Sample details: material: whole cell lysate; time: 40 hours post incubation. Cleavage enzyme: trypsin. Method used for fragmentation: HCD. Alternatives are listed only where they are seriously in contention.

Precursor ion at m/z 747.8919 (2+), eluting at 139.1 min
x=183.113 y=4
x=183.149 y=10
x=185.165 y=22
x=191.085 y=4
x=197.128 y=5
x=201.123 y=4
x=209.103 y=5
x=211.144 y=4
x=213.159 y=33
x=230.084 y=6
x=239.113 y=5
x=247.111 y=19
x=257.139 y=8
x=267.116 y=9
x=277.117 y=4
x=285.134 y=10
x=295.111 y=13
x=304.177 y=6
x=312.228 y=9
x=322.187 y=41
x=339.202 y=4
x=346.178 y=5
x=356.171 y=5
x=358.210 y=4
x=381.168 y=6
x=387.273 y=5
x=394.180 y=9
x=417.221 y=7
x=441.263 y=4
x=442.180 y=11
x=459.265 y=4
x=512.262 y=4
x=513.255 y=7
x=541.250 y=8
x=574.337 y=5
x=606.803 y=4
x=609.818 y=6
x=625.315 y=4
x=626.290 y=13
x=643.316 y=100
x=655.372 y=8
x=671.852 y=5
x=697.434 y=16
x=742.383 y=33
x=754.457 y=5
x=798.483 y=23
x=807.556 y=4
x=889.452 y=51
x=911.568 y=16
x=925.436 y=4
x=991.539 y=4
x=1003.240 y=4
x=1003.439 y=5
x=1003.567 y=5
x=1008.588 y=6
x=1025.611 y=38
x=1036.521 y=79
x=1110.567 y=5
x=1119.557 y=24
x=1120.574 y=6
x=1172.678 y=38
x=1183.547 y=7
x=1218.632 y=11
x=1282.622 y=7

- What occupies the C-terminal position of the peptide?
  R (arginine).

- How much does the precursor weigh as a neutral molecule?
  Evaluating 2 × (m/z − 1.00728) gives 1493.769 Da.

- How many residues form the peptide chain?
  Peptide length = 12 residues.

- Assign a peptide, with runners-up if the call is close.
  LVVM[Oxidation]FFVPENQR (confidence 0.99)

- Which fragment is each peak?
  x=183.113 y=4 n/a
x=183.149 y=10 n/a
x=185.165 y=22 a2
x=191.085 y=4 n/a
x=197.128 y=5 internal VP
x=201.123 y=4 n/a
x=209.103 y=5 n/a
x=211.144 y=4 n/a
x=213.159 y=33 b2
x=230.084 y=6 n/a
x=239.113 y=5 n/a
x=247.111 y=19 internal VM[Oxidation]
x=257.139 y=8 n/a
x=267.116 y=9 internal M[Oxidation]F-CO
x=277.117 y=4 n/a
x=285.134 y=10 n/a
x=295.111 y=13 internal M[Oxidation]F
x=304.177 y=6 n/a
x=312.228 y=9 b3
x=322.187 y=41 n/a
x=339.202 y=4 n/a
x=346.178 y=5 internal VVM[Oxidation]
x=356.171 y=5 n/a
x=358.210 y=4 n/a
x=381.168 y=6 n/a
x=387.273 y=5 n/a
x=394.180 y=9 internal VM[Oxidation]F
x=417.221 y=7 y3
x=441.263 y=4 n/a
x=442.180 y=11 internal M[Oxidation]FF
x=459.265 y=4 b4
x=512.262 y=4 n/a
x=513.255 y=7 n/a
x=541.250 y=8 internal VM[Oxidation]FF
x=574.337 y=5 n/a
x=606.803 y=4 n/a
x=609.818 y=6 n/a
x=625.315 y=4 n/a
x=626.290 y=13 y5-NH3
x=643.316 y=100 y5
x=655.372 y=8 n/a
x=671.852 y=5 n/a
x=697.434 y=16 n/a
x=742.383 y=33 y6
x=754.457 y=5 n/a
x=798.483 y=23 n/a
x=807.556 y=4 n/a
x=889.452 y=51 y7
x=911.568 y=16 n/a
x=925.436 y=4 n/a
x=991.539 y=4 n/a
x=1003.240 y=4 n/a
x=1003.439 y=5 n/a
x=1003.567 y=5 n/a
x=1008.588 y=6 n/a
x=1025.611 y=38 n/a
x=1036.521 y=79 y8
x=1110.567 y=5 n/a
x=1119.557 y=24 y9-CH4SO
x=1120.574 y=6 n/a
x=1172.678 y=38 n/a
x=1183.547 y=7 y9
x=1218.632 y=11 y10-CH4SO
x=1282.622 y=7 y10

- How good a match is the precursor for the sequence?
  Against the calculated m/z of 747.8923, the error is -0.6 ppm.

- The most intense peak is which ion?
  Identity of m/z 643.316: y5 - the last 5 residues (PENQR), charge 1+.

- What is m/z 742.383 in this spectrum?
  m/z 742.383, ion y6, the last 6 residues (VPENQR), charge 1+.

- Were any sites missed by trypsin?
  No.